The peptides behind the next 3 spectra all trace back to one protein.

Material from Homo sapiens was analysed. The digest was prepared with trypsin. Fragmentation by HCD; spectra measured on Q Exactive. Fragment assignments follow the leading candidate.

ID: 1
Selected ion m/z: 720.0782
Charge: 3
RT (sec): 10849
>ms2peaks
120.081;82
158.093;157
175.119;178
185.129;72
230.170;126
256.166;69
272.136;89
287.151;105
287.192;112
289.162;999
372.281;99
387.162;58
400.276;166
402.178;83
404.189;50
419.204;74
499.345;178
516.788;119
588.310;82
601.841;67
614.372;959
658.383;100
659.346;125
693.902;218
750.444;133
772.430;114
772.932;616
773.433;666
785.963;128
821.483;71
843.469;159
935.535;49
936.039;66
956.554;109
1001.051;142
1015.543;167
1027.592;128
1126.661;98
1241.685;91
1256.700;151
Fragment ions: y1 +R (175.119) | y3 +GG (289.162) | y4 +D (404.189) | y6 +AL (588.310) | y7 +A (659.346) | y8 +L (772.430) | y9 +A (843.469) | y10 +L (956.554) | y11 +A (1027.592) | y12 +V (1126.661) | y13 +D (1241.685) | y15++ +FR (772.932) | b1 +[+229.1629]-G (287.192) | b2 +L (400.276) | b3 +V (499.345) | b4 +D (614.372) | b7++ +FRD (516.788) | b9++ +VA (601.841) | b10++ +L (658.383) | b11++ +A (693.902) | b12++ +L (750.444) | b13++ +A (785.963) | b14++ +A (821.483) | b16++ +LD (935.535) | y1-NH3 (158.093) | y3-NH3 (272.136) | y4-NH3 (387.162) | b7-NH3 (1015.543) | a2 (372.281) | int. AL (185.129) | int. ALA (256.166) | int. DFR (419.204) | F immonium (120.081) | tag ion (230.170) | y15++ 13C (773.433) | b16++ 13C (936.039)
Proposed peptide: [+229.1629]-GLVDFRDVALALAALDGGR, probability 99%

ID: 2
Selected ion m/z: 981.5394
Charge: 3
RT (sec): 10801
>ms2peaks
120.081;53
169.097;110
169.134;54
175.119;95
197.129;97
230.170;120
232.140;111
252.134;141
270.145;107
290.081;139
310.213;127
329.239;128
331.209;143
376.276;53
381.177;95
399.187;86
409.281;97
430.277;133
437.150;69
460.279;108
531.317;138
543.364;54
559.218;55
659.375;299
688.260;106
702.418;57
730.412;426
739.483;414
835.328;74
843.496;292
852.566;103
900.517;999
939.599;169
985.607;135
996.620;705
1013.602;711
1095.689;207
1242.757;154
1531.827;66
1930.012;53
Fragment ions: y1 +R (175.119) | y2 +G (232.140) | y3 +V (331.209) | y4 +V (430.277) | y5 +I (543.364) | y7 +PV (739.483) | y8 +L (852.566) | y9 +S (939.599) | y10 +G (996.620) | y11 +V (1095.689) | y12 +F (1242.757) | y14 +C[+57.0215]E (1531.827) | y18 (1930.012) | b1 +[+229.1629]-V (329.239) | b2 +M (460.279) | b3 +A (531.317) | b4 +Q (659.375) | b5 +A (730.412) | b6 +L (843.496) | b7 +G (900.517) | b8 +I (1013.602) | a5 (702.418) | a8 (985.607) | int. PA (169.097) | int. PV-CO (169.134) | int. PV (197.129) | int. PAT-H2O (252.134) | int. PAT (270.145) | int. EC[+57.0215] (290.081) | int. LPV (310.213) | int. PATE (399.187) | int. PVIV (409.281) | int. C[+57.0215]EF (437.150) | int. PATEC[+57.0215] (559.218) | int. PATEC[+57.0215]E (688.260) | F immonium (120.081) | tag ion (230.170)
Proposed peptide: [+229.1629]-VMAQALGIPATEC[+57.0215]EFVGSLPVIVVGR, probability 99%

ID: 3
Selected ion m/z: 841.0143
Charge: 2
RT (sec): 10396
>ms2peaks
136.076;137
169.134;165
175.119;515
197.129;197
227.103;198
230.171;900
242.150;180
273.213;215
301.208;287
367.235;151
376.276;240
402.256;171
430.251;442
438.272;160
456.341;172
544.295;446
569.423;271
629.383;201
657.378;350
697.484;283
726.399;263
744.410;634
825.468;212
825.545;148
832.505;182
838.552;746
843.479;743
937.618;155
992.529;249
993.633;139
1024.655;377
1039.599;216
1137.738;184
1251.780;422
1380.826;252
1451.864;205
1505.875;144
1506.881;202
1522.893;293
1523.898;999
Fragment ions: y1 +R (175.119) | y8 (838.552) | y9 +V (937.618) | y10 +S (1024.655) | y11 +L (1137.738) | y12 +N (1251.780) | y13 +E (1380.826) | b1 +[+229.1629]-A (301.208) | b2 +E (430.251) | b3 +N (544.295) | b4 +L (657.378) | b5 +S (744.410) | b6 +V (843.479) | b8 +PV (1039.599) | b5-H2O (726.399) | b6-H2O (825.468) | a1 (273.213) | a2 (402.256) | a4 (629.383) | precursor-NH3++ (832.505) | int. VP-CO (169.134) | int. VP (197.129) | int. IGA (242.150) | int. PVIG (367.235) | int. PVIGA (438.272) | tag ion (230.171)
Proposed peptide: [+229.1629]-AENLSVPVIGALLR, probability 99%

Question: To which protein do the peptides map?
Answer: Lysophospholipid acyltransferase LPCAT4 (LPCAT4, Q643R3).

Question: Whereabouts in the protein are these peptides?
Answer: AENLSVPVIGALLR (150-163), VMAQALGIPATECEFVGSLPVIVVGR (292-317), GLVDFRDVALALAALDGGR (385-403).

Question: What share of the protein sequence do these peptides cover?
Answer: They cover 59 of 524 residues (11%).